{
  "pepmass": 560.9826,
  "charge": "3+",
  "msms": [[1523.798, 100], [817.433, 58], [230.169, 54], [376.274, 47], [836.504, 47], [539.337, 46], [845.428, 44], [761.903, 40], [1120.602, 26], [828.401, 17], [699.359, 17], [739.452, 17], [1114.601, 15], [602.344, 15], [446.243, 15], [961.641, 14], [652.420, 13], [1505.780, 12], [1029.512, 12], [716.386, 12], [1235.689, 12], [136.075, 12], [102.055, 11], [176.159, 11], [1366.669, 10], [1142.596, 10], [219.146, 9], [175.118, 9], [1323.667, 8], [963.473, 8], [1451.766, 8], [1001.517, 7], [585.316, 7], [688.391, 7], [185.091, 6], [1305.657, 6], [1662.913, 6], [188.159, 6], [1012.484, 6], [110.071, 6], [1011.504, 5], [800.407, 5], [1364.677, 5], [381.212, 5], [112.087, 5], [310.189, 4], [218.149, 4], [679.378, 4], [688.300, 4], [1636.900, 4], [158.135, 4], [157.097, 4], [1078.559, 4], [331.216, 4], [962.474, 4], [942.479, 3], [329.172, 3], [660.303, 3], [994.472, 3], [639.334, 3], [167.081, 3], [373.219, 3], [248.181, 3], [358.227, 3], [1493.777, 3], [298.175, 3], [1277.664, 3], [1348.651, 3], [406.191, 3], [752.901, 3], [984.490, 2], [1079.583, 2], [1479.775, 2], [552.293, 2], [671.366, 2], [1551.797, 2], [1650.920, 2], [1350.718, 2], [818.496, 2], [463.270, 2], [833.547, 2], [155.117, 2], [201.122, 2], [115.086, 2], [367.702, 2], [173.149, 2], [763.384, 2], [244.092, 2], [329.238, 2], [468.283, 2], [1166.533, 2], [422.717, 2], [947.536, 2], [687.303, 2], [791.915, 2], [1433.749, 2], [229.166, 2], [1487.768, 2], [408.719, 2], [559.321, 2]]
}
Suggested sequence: (+229.16)-TDRNEPSIYK(+229.16) - secure
Chemical formula: C68[13C]8H123N17[15N]2O23
Precursor mass error: +0.7 ppm
Backbone bonds with an ion: 9 of 9
Species: Nematostella vectensis
Fragment annotation:
imm. E: 102.06
imm. R-NH3: 112.09
imm. Y: 136.08
intact tag: 230.17
internal PSI: 298.18
b1+: 331.22
y1+: 376.27
b2+: 446.24
y2+: 539.34
b3-NH3+: 585.32
b3+: 602.34
y3+: 652.42
a4+: 688.39
b4-NH3+: 699.36
b4+: 716.39
y4+: 739.45
a5+: 817.43
y5-H2O+: 818.50
b5-NH3+: 828.40
y5+: 836.50
b5+: 845.43
b6+: 942.48
y6-H2O+: 947.54
a7+: 1001.52
b7-H2O+: 1011.50
b7-NH3+: 1012.48
b7+: 1029.51
y7+: 1079.58
a8+: 1114.60
b8+: 1142.60
y8+: 1235.69
a9+: 1277.66
b9+: 1305.66
y9+: 1350.72

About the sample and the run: Organism of origin: Nematostella vectensis. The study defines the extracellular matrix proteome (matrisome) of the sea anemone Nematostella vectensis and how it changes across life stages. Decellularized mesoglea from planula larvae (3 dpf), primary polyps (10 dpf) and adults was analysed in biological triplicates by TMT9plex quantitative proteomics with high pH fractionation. The sample: material: decellularized mesoglea (extracellular matrix). For digestion, trypsin was used. Mass spectrometer used: Q Exactive.